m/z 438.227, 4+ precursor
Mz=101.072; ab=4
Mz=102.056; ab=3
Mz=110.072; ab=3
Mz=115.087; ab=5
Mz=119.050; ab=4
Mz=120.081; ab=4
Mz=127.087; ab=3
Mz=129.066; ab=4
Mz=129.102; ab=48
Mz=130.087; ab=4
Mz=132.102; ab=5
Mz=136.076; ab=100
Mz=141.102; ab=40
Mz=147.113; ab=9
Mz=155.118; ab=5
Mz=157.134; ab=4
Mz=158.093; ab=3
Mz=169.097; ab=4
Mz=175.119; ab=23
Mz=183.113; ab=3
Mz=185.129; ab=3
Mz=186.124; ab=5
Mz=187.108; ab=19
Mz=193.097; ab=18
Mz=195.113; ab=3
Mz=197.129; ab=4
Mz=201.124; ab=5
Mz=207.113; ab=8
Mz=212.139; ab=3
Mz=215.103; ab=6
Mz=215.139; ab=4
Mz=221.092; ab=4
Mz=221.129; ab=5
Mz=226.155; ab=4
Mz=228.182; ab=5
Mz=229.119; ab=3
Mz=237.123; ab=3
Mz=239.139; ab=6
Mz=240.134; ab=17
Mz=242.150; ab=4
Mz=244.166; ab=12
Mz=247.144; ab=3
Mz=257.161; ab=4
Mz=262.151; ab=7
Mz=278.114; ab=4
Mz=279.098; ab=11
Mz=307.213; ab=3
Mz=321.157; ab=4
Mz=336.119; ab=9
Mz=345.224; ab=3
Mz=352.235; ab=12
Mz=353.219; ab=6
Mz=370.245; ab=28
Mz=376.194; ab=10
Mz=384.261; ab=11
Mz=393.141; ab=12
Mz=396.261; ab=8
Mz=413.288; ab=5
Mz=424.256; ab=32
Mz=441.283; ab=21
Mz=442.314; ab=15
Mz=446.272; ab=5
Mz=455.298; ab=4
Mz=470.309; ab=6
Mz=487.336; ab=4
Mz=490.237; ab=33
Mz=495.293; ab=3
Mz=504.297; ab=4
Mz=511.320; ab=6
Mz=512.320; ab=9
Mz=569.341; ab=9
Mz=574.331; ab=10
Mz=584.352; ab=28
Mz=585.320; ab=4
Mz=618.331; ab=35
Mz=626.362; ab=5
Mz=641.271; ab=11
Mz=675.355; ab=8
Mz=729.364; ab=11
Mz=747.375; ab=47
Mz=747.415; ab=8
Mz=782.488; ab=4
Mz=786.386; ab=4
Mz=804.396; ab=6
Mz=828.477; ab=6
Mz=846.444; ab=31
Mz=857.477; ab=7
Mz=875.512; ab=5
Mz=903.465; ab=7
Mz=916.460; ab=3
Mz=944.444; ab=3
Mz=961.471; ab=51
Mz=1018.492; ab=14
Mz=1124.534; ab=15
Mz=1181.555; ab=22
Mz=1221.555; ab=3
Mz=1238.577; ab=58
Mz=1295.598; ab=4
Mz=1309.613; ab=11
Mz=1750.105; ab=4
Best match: [Carbamidomethyl]-KALAAGGYDVEKNNSR, fair; alternatively K[Carbamidomethyl]ALAAGGYDVEKNNSR, speculative
Localization is not certain.
Measured neutral mass: 1748.879 Da
Labelled peaks, taking the likeliest candidate:
  175.119 y(1) +R
  262.151 y(2) +S
  376.194 y(3) +N
  490.237 y(4) +N
  618.331 y(5) +K
  747.375 y(6) +E
  846.444 y(7) +V
  961.471 y(8) +D
  1124.534 y(9) +Y
  1181.555 y(10) +G
  1238.577 y(11) +G
  1309.613 y(12) +A
  186.124 b(1) +[Carbamidomethyl]-K
  257.161 b(2) +A
  370.245 b(3) +L
  441.283 b(4) +A
  512.320 b(5) +A
  569.341 b(6) +G
  626.362 b(7) +G
  158.093 y(1)-NH3
  729.364 y(6)-H2O
  944.444 y(8)-NH3
  1221.555 y(11)-NH3
  240.134 b(2)-NH3
  120.081 b(2)-H2O++
  352.235 b(3)-H2O
  353.219 b(3)-NH3
  424.256 b(4)-NH3
  212.139 b(4)-H2O++
  495.293 b(5)-NH3
  413.288 a(4)
  101.072 int. AG-CO
  129.066 int. AG
  157.134 int. AL-CO
  185.129 int. AL
  187.108 int. DV-CO
  193.097 int. GY-CO
  201.124 int. VE-CO
  215.103 int. DV
  221.092 int. GY
  229.119 int. VE
  278.114 int. GGY
  279.098 int. YD
  336.119 int. GYD
  393.141 int. GGYD
  102.056 imm E
  136.076 imm Y

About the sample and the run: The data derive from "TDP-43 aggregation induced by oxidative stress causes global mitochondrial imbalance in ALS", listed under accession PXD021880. Sample: Mus musculus. Enzyme: trypsin. What were the spectra measured on? Q Exactive HF. Processing: isotope clusters collapsed and converted to charge 1; other peaks left as measured.